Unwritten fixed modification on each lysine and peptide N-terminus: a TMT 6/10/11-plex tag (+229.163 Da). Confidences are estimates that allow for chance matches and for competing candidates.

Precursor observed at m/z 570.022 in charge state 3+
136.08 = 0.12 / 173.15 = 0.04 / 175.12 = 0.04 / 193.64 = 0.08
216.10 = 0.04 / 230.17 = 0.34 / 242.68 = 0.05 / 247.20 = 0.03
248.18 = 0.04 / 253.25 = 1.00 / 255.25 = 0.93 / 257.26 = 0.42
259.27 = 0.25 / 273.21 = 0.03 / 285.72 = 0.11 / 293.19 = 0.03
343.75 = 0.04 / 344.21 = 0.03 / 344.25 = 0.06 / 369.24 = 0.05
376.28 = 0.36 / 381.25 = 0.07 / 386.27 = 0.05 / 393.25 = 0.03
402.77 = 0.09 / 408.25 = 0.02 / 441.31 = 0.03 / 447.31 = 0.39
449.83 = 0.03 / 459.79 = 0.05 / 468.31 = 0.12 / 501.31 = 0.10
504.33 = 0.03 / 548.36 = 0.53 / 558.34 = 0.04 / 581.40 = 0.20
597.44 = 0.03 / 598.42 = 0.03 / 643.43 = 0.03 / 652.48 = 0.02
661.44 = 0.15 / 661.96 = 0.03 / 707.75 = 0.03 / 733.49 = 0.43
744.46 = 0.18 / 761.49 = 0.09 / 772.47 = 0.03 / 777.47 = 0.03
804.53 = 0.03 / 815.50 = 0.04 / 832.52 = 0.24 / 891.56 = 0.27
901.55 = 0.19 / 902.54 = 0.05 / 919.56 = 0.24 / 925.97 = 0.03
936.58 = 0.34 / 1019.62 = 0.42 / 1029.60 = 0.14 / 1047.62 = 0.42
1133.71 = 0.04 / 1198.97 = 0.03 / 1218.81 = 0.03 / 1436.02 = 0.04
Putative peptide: RVIYASQLTAK (99%)
Modified residues: only the fixed ones; Molecular formula: C72[13C]8H136N18[15N]2O20; Monoisotopic mass: 1707.0449 Da; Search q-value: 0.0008; Observed mass: 1707.044 Da
Peak assignments: 136.08 immonium Y; 193.64 b1++; 230.17 whole tag; 376.28 y1+; 381.25 b4++; 386.27 b1+; 408.25 b5-NH3++; 447.31 y2+; 468.31 b2-NH3+; 548.36 y3+; 581.40 b3-NH3+; 598.42 b3+; 643.43 y4-H2O+; 661.44 y4+; 733.49 a4+; 744.46 b4-NH3+; 761.49 b4+; 772.47 y5-NH3+; 804.53 a5+; 815.50 b5-NH3+; 832.52 b5+; 891.56 a6+; 901.55 b6-H2O+; 919.56 b6+; 1019.62 a7+; 1029.60 b7-H2O+; 1047.62 b7+

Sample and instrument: Species: Lathyrus oleraceus subsp. oleraceus. Sample conditions: material: seed protein isolate. Proteins were subjected to digestion with trypsin. Source instrument: Q Exactive.